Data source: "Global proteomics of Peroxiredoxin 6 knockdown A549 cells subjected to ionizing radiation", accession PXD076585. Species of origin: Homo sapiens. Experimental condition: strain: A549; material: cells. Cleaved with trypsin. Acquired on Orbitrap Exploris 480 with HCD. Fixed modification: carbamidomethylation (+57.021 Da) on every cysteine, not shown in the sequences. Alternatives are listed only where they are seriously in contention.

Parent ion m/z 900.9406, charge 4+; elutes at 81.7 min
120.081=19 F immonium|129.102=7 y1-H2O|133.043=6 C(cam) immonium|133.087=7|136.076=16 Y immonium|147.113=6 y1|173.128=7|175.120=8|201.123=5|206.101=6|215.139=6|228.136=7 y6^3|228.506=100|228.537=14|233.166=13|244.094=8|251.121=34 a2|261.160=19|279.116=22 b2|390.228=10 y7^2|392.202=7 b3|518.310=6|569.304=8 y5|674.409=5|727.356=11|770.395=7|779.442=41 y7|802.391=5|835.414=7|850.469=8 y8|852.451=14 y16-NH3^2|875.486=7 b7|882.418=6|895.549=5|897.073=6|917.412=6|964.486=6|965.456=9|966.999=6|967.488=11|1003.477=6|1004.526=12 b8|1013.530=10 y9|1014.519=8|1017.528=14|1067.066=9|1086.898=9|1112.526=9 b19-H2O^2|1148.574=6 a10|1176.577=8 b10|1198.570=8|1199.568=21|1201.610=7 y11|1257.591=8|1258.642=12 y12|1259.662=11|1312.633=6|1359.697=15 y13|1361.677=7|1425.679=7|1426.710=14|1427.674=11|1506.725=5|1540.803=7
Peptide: MFILDRVEGDTCSLNEFTITGSTYAPIGEVHK
Reliability: high
Molecular formula: C158H246N40O52S2
Precursor error: +1.6 ppm
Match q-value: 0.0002
Protein: Sarcoplasmic/endoplasmic reticulum calcium ATPase 2 (ATP2A2, P16615)
Organism: Homo sapiens
Neutral mass: 3599.733 Da
Order not shown by the fragments: M1-F2, L4-V7, G9-D10, T11-I19, S22-T23, G28-H31